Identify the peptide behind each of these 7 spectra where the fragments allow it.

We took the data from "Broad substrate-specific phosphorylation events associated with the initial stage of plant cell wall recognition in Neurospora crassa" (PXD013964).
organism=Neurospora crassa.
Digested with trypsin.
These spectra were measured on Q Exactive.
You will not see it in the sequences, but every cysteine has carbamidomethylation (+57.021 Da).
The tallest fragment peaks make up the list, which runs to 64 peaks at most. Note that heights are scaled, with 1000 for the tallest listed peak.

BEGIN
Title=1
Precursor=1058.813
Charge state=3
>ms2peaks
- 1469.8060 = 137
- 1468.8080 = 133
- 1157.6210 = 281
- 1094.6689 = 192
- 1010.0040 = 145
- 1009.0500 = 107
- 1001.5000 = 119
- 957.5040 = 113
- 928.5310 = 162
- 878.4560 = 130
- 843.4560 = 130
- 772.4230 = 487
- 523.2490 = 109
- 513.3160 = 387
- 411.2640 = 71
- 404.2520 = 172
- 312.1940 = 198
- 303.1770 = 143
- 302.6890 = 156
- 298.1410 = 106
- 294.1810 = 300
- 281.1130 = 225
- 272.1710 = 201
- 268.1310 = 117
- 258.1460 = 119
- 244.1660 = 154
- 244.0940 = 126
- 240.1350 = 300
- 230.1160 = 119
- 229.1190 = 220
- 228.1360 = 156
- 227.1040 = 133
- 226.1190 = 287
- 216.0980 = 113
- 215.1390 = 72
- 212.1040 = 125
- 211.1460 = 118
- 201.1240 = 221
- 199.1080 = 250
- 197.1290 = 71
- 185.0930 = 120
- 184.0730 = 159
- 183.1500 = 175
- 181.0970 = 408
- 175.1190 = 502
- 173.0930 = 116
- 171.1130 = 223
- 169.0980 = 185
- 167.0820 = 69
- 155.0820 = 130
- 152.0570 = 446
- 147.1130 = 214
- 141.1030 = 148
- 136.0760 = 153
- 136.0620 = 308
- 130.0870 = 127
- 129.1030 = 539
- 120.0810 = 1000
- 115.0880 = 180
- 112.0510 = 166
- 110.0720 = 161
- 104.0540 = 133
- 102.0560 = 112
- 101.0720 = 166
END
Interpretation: RDDDSDS(ph)MTSSSVELPTIVTNAPEAASGLK with an M+1 precursor
P(correct): 0.15
Alternatives: RDDDS(ph)DSMTSSSVELPTIVTNAPEAASGLK with an M+1 precursor 0.10; RDDDSDSMTSS(ph)SVELPTIVTNAPEAASGLK with an M+1 precursor 0.10; RDDDSDSMTSSS(ph)VELPTIVTNAPEAASGLK with an M+1 precursor 0.10
These differ only in where the modification sits.
Matched peaks for the leading candidate:
- 102.0560: imm(E)
- 104.0540: imm(M)
- 129.1030: y(1)-H2O
- 130.0870: y(1)-NH3
- 147.1130: y(1)
- 404.2520: y(4)
- 772.4230: y(8)
- 843.4560: y(9)
- 957.5040: y(10)
- 1157.6210: y(12)
- 1468.8080: y(15)
- 1469.8060: y(15) iso1

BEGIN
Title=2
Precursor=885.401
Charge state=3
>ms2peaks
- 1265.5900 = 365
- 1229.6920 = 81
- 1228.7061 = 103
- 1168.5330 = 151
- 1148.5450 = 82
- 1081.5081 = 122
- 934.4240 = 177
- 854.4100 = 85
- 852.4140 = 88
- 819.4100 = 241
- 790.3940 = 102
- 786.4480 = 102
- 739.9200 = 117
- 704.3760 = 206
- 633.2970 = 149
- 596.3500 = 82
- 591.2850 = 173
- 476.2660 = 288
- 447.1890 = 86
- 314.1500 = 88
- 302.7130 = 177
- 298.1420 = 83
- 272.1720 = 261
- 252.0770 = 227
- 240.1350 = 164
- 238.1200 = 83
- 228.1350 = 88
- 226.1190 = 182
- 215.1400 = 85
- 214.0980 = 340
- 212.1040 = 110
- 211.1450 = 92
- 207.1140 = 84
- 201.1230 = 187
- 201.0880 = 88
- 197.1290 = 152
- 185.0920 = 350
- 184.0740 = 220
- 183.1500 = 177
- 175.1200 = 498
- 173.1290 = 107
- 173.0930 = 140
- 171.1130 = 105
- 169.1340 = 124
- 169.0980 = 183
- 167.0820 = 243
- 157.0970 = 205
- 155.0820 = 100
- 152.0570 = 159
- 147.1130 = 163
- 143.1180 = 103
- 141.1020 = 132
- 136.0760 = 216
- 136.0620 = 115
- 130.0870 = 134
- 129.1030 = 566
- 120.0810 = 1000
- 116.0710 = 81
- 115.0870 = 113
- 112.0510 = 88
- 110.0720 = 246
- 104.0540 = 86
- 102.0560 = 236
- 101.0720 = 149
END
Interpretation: KKES(ph)MSITTTAEPSFDDIDAVMR with an M+2 precursor
P(correct): 0.35
Alternatives: KKESMS(ph)ITTTAEPSFDDIDAVMR with an M+2 precursor 0.20; KKESMSITTT(ph)AEPSFDDIDAVMR with an M+2 precursor 0.15; KKESMSIT(ph)TTAEPSFDDIDAVMR with an M+2 precursor 0.10
These differ only in where the modification sits.
Matched peaks for the leading candidate:
- 102.0560: imm(E)
- 104.0540: imm(M)
- 120.0810: imm(F)
- 129.1030: b(2)^2
- 175.1200: y(1)
- 228.1350: b(4)-H3PO4^2
- 298.1420: int(AEP)
- 447.1890: int(PSFD)
- 476.2660: y(4)
- 591.2850: y(5)
- 633.2970: y(11)^2
- 704.3760: y(6)
- 819.4100: y(7)
- 934.4240: y(8)
- 1081.5081: y(9)
- 1168.5330: y(10)
- 1265.5900: y(11)

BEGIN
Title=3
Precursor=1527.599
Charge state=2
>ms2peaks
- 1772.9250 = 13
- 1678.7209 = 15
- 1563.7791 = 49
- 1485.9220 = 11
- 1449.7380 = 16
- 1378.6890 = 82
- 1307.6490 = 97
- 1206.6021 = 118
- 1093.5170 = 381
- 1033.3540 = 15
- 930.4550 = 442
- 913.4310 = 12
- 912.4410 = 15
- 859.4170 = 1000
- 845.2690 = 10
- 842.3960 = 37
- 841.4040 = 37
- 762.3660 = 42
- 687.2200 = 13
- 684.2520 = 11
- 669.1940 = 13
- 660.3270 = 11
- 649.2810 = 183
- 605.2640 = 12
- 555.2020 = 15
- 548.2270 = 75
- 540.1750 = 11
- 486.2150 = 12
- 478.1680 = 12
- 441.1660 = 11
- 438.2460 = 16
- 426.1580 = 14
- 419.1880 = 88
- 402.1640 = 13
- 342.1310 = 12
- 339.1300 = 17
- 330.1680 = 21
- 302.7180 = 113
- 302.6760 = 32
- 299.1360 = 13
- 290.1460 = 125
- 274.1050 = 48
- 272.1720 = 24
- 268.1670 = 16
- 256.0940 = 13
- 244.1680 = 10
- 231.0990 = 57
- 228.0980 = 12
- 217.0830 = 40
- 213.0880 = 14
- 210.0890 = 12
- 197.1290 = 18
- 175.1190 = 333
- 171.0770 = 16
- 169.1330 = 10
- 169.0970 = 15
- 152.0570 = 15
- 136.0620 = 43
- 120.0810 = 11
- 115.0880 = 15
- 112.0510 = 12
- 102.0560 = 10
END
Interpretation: SEGS(ph)TEESEDDEDGGAATIYAPITEEDR with an M+1 precursor
P(correct): 0.40
Alternatives: SEGST(ph)EESEDDEDGGAATIYAPITEEDR with an M+1 precursor 0.30; SEGSTEES(ph)EDDEDGGAATIYAPITEEDR with an M+1 precursor 0.25
These differ only in where the modification sits.
Matched peaks for the leading candidate:
- 102.0560: imm(E)
- 169.0970: int(AP)
- 175.1190: y(1)
- 213.0880: int(TE-H2O)
- 217.0830: b(2)
- 231.0990: int(TE)
- 256.0940: b(3)-H2O
- 274.1050: b(3)
- 290.1460: y(2)
- 402.1640: y(3)-NH3
- 419.1880: y(3)
- 548.2270: y(4)
- 649.2810: y(5)
- 762.3660: y(6)
- 841.4040: y(7)-H2O
- 842.3960: y(7)-NH3
- 859.4170: y(7)
- 912.4410: y(8)-H2O
- 913.4310: y(8)-NH3
- 930.4550: y(8)
- 1033.3540: b(10)-H3PO4
- 1093.5170: y(9)
- 1206.6021: y(10)
- 1307.6490: y(11)
- 1378.6890: y(12)
- 1449.7380: y(13)
- 1563.7791: y(15)

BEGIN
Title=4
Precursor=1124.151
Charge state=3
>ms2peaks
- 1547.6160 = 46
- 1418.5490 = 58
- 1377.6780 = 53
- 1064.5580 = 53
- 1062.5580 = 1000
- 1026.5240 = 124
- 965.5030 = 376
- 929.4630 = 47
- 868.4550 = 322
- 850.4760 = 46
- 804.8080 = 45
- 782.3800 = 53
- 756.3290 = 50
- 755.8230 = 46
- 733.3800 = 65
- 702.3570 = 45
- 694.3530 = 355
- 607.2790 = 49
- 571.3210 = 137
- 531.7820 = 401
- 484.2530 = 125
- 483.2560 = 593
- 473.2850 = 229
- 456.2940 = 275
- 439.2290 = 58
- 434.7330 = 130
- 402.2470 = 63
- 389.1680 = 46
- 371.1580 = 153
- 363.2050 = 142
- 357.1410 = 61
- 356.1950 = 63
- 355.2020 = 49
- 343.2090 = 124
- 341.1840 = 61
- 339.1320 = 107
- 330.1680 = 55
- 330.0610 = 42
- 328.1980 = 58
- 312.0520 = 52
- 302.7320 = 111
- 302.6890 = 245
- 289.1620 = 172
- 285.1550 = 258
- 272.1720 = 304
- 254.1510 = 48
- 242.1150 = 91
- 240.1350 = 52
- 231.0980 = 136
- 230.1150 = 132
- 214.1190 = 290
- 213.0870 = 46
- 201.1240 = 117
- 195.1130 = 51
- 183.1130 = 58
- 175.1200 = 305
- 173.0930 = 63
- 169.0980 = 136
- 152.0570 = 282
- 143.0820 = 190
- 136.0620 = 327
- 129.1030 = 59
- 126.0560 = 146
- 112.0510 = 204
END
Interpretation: AAAAATQMS(ph)S(ph)KPDNSTATQSGGNPPPAEDLAPR with an M+1 precursor
P(correct): 0.10
Alternatives: AAAAATQMS(ph)SKPDNS(ph)TATQSGGNPPPAEDLAPR with an M+1 precursor 0.10; AAAAATQMS(ph)SKPDNSTAT(ph)QSGGNPPPAEDLAPR with an M+1 precursor 0.10; AAAAATQMSS(ph)KPDNS(ph)TATQSGGNPPPAEDLAPR with an M+1 precursor 0.05
These differ only in where the modification sits.
Matched peaks for the leading candidate:
- 143.0820: b(2)
- 169.0980: int(PA)
- 173.0930: int(AT)
- 175.1200: y(1)
- 195.1130: int(PP)
- 213.0870: int(PD)
- 214.1190: b(3)
- 230.1150: int(TQ)
- 272.1720: y(2)
- 285.1550: b(4)
- 328.1980: a(5)
- 341.1840: int(KPD)
- 343.2090: y(3)
- 356.1950: b(5)
- 363.2050: int(PPPA)
- 434.7330: y(8)^2
- 439.2290: b(6)-H2O
- 456.2940: y(4)
- 483.2560: y(9)^2
- 531.7820: y(10)^2
- 571.3210: y(5)
- 868.4550: y(8)
- 965.5030: y(9)
- 1062.5580: y(10)
- 1377.6780: y(14)

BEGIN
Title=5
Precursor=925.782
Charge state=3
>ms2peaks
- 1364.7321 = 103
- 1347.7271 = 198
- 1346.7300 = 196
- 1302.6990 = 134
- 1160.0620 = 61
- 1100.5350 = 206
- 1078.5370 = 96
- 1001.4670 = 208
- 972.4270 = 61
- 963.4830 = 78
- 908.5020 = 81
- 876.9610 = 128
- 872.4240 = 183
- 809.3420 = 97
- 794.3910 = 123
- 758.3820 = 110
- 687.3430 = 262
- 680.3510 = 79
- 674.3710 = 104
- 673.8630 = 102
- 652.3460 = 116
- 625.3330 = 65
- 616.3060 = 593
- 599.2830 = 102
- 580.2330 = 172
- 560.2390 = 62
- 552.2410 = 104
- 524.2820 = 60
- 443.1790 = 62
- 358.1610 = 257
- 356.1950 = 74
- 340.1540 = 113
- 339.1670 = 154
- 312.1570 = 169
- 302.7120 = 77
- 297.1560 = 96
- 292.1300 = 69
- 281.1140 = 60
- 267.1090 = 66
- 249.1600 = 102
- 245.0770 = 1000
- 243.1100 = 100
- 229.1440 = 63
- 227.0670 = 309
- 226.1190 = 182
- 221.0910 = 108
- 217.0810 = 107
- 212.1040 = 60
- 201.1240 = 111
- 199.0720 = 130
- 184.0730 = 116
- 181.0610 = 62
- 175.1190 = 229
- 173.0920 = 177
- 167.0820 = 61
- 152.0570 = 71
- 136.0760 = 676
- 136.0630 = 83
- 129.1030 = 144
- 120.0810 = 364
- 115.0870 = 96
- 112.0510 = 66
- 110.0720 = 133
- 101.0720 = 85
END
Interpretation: TATT(ph)PMLNPQALNQLVENAAPSQER with an M+1 precursor
P(correct): 0.65
Alternatives: TAT(ph)TPMLNPQALNQLVENAAPSQER with an M+1 precursor 0.20
These differ only in where the modification sits.
Matched peaks for the leading candidate:
- 101.0720: imm(Q)
- 173.0920: b(2)
- 175.1190: y(1)
- 297.1560: int(PQA)
- 356.1950: int(LNQ)
- 524.2820: int(PQALN)
- 599.2830: y(5)-NH3
- 616.3060: y(5)
- 652.3460: int(PQALNQ)
- 687.3430: y(6)
- 758.3820: y(7)
- 872.4240: y(8)
- 1001.4670: y(9)
- 1100.5350: y(10)

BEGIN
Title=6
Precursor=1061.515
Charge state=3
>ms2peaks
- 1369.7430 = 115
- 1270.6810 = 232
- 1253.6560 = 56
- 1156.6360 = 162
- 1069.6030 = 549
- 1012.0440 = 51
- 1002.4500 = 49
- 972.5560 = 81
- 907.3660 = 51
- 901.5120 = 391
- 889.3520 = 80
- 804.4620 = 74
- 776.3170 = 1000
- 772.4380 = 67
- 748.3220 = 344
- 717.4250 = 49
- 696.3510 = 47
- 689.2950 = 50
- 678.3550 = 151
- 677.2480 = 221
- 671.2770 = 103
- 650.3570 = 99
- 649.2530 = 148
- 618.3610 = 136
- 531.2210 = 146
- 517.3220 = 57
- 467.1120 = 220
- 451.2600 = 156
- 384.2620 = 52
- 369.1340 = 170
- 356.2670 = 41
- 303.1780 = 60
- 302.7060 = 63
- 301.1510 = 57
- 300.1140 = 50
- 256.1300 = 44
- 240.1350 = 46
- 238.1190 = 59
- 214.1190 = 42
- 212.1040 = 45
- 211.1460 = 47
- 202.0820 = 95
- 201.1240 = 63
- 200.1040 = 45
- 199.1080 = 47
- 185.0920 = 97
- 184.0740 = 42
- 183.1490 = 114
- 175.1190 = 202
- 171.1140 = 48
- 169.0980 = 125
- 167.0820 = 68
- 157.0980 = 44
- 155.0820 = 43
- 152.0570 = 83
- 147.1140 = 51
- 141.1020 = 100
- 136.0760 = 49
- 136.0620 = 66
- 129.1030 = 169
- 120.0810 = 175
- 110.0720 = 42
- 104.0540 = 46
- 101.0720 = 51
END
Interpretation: CRS(ph)PIVPGGGFDGTMSIVNSPAPSVTTLQR with an M+1 precursor
P(correct): 0.75
Alternatives: CRSPIVPGGGFDGTMS(ph)IVNSPAPSVTTLQR with an M+1 precursor 0.10; CRSPIVPGGGFDGT(ph)MSIVNSPAPSVTTLQR with an M+1 precursor 0.05
These differ only in where the modification sits.
Matched peaks for the leading candidate:
- 101.0720: imm(Q)
- 104.0540: imm(M)
- 120.0810: imm(F)
- 141.1020: int(PA-CO)
- 155.0820: int(PG)
- 157.0980: int(SP-CO)
- 167.0820: int(SP-H2O)
- 169.0980: int(PA)
- 175.1190: y(1)
- 183.1490: int(PI-CO)
- 184.0740: int(NS-H2O)
- 185.0920: int(SP)
- 201.1240: int(SI)
- 202.0820: int(NS)
- 211.1460: int(PI)
- 212.1040: int(PGG)
- 214.1190: int(VN)
- 238.1190: int(SPA-H2O)
- 256.1300: int(SPA)
- 300.1140: b(2)-NH3
- 301.1510: int(VNS)
- 303.1780: y(2)
- 451.2600: y(8)^2
- 467.1120: b(3)-NH3
- 531.2210: int(PGGGFD)
- 618.3610: y(5)
- 677.2480: b(5)-NH3
- 717.4250: y(6)
- 776.3170: b(6)-NH3
- 804.4620: y(7)
- 901.5120: y(8)
- 972.5560: y(9)
- 1069.6030: y(10)
- 1156.6360: y(11)
- 1253.6560: y(12)-NH3
- 1270.6810: y(12)
- 1369.7430: y(13)

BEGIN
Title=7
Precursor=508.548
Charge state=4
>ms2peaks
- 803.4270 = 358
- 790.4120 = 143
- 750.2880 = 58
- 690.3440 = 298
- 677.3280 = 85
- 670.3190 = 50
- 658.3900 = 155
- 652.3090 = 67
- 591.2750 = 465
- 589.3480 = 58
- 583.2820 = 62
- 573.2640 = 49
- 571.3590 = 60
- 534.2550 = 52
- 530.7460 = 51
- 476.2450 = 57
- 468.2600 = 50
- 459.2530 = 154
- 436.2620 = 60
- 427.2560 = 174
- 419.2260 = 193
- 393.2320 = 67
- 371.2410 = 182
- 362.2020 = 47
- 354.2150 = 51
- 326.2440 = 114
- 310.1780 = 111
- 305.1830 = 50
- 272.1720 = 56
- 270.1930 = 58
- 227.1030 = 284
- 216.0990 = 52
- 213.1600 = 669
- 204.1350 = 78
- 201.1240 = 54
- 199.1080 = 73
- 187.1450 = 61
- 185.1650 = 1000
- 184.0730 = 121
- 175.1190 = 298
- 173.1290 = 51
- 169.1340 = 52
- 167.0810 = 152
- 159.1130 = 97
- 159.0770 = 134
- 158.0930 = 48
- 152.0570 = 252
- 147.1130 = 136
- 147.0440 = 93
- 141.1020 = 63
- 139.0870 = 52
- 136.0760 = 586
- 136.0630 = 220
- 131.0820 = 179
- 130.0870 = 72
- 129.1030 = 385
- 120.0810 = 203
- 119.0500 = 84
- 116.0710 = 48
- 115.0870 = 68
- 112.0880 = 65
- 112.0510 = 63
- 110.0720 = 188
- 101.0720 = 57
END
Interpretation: no confident match